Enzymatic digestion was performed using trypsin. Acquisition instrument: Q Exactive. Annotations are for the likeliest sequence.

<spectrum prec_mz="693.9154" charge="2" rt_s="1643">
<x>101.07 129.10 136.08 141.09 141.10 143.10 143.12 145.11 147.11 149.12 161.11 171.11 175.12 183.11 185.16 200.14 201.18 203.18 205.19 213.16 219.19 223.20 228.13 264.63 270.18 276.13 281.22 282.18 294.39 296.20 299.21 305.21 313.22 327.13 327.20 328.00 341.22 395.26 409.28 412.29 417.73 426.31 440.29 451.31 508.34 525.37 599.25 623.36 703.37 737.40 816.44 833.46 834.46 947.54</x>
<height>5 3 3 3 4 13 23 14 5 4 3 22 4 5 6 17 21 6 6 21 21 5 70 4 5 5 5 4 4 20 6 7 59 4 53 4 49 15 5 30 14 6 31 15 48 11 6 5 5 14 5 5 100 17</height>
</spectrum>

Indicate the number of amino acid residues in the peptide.
Its length is 11 residues.

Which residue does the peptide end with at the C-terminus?
K = lysine.

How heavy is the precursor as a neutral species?
Taking the proton mass 1.00728 off the m/z and then multiplying by 2 gives 1385.816 Da.

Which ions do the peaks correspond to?
451.31 = y1 | 508.34 = y2 | 623.36 = y3 | 737.40 = y4 | 834.46 = y5 | 417.73 = y5++ | 947.54 = y6 | 171.11 = b2 | 228.13 = b3 | 341.22 = b4 | 440.29 = b5 | 816.44 = y5-H2O | 143.12 = a2 | 200.14 = a3 | 313.22 = a4 | 412.29 = a5 | 185.16 = internal-IV-CO | 213.16 = internal-IV | 270.18 = internal-GIV | 327.13 = internal-PND | 327.20 = internal-GGIV | 305.21 = cleaved tag

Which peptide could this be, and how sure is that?
LGGIVLPNDGK[+304.2054]
Certainty: secure